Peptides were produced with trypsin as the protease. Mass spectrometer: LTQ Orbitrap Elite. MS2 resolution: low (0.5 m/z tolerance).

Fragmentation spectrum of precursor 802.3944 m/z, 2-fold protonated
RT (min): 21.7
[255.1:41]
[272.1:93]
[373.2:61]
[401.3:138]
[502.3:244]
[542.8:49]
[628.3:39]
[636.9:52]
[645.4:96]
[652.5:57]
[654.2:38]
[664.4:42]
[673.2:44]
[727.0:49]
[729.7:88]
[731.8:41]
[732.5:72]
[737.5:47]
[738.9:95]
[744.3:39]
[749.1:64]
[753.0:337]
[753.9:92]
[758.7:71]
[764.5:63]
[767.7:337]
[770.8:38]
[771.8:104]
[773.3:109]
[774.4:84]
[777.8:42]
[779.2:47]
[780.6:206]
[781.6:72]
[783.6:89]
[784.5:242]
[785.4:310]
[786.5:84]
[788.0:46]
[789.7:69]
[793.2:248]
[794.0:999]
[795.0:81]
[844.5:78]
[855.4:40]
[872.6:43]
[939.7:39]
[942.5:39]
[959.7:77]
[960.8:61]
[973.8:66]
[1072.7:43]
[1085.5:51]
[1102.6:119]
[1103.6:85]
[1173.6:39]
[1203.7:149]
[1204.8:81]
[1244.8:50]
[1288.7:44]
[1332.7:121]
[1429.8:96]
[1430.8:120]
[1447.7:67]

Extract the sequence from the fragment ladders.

The precursor is at m/z 802.3944, its charge is 2+, and its neutral mass is 1602.774 Da.

y series | from C-terminus | start H2O + H+ (19.018):
y? 502.3: +483.3 = an unassigned stretch
y? 732.5: +230.2 = a mass that would fit D + D, or E + T, or M + V
y? 959.7: +227.2 = a mass that would fit A + R, or K/Q + V, or L/I + N
y? 1072.7: +113.0 = L/I
y? 1203.7: +131.0 = M
y? 1332.7: +129.0 = E
y? 1447.7: +115.0 = D
Subtracting the last y ion from MH+: 156.1 = R

For the b series, read from the N-terminus and start from a proton (1.007):
b2 272.1: +271.1 = a mass that would fit D + R
b3 401.3: +129.2 = E
b5 645.4: +244.1 = a mass that would fit D + E, or F + P, or L/I + M, or M(+15.99) + P
b6 773.3: +127.9 = K/Q
b7 872.6: +99.3 = V
b9 1102.6: +230.0 = a mass that would fit D + D, or E + T, or M + V
b10 1173.6: +71.0 = A
b? 1429.8: +256.2 = tentatively K/Q + K/Q
What remains between the final b ion and the whole peptide (MH+, less water)? 156.0 = R

Reading, N- to C-terminus: RDEML(K/Q)V[230.0]A[256.2]R (unresolved stretches are given as masses). L is written for L/I.

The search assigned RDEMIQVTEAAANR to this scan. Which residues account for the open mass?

Gap 230.0 -> TE (230.090)
Gap 256.2 -> AAN (256.117)
Peptide mass: 1602.778 Da (calculated).

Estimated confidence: 99%
Peaks accounted for:
502.3 → y5
1203.7 → y11
401.3 → b3
1332.7 → y12
1430.8 → y13-NH3
1102.6 → b9
773.3 → b6
1429.8 → b13
645.4 → b5
272.1 → b2
1103.6 → b9 iso1
1204.8 → y11 iso1
844.5 → a7
959.7 → y9
732.5 → y7
1447.7 → y13
373.2 → a3
1085.5 → b9-NH3
872.6 → b7
1072.7 → y10
255.1 → b2-NH3
1173.6 → b10
628.3 → b5-NH3
942.5 → y9-NH3